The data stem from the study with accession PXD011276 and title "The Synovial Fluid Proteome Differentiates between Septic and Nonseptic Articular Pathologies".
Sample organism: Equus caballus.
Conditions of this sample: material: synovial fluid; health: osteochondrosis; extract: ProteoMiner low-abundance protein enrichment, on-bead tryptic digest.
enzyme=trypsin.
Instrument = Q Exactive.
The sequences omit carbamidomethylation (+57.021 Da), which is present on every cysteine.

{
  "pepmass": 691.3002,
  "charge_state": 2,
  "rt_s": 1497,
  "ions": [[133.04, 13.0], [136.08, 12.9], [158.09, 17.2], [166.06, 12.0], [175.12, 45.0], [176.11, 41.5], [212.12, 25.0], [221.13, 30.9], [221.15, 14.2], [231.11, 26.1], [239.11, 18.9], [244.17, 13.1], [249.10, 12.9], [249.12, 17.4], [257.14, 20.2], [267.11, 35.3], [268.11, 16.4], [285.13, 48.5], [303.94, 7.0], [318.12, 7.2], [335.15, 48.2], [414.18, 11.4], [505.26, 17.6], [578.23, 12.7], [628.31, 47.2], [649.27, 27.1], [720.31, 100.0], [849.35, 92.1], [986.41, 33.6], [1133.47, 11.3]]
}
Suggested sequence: FTFHEAANECR
Assignment confidence: 99%
Molecular formula: C59H84N18O19S; Precursor error: -1.6 ppm; Backbone bonds with an ion: 8 of 10; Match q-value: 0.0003; From protein: Aggrecan core protein (ACAN, F7C3C6); Organism: Equus caballus; Neutral mass: 1380.586 Da
Assigned peaks: 133.04 is Imm-C(cam), 158.09 is y1-NH3, 175.12 is y1, 221.13 is a2, 231.11 is b2-H2O, 239.11 is int HE-CO, 249.10 is int HE-H2O, 249.12 is b2, 257.14 is int FH-CO, 267.11 is int HE, 285.13 is int FH, 318.12 is y2-NH3, 335.15 is y2, 414.18 is int FHE, 578.23 is y4, 649.27 is y5, 720.31 is y6, 849.35 is y7, 986.41 is y8, 1133.47 is y9